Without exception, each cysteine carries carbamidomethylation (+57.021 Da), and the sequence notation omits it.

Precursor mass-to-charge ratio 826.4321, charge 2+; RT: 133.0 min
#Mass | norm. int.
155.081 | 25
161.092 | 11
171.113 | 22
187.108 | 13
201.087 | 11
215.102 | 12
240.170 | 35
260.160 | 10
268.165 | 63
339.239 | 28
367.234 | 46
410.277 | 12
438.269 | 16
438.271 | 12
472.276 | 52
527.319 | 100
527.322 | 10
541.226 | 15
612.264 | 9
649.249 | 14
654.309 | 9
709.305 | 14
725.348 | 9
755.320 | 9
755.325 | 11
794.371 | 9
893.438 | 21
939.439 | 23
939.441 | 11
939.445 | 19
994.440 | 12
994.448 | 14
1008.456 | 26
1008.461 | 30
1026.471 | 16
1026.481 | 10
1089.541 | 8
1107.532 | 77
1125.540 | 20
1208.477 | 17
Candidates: {"DVAGPDEAALSVPGIVAA": 0.90}
Theoretical neutral mass: 1650.8465 Da | Error: +1.9 ppm | Explained intensity: 49% | Backbone bonds with an ion: 7 of 17 | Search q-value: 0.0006 | Measured neutral mass: 1650.850 Da | Order taken from the database: D1-V2, A3-A8, A9-L10, P13-I15
Matched peaks:
y6	527.319
b12-H2O	1107.532
internal PGI	268.165
internal VPGI	367.234
b11-H2O	1008.461
b12	1125.540
b11	1026.471
internal PGIVA	438.269
a2	187.108
b2	215.102
y2	161.092
b10	939.441
y3	260.160
b8	755.320

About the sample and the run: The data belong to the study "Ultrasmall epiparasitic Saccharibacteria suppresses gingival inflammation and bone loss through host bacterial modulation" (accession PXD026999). In terms of species, the sample is from Schaalia odontolytica. Digestion of the proteins employed trypsin. Data acquired on Orbitrap Fusion.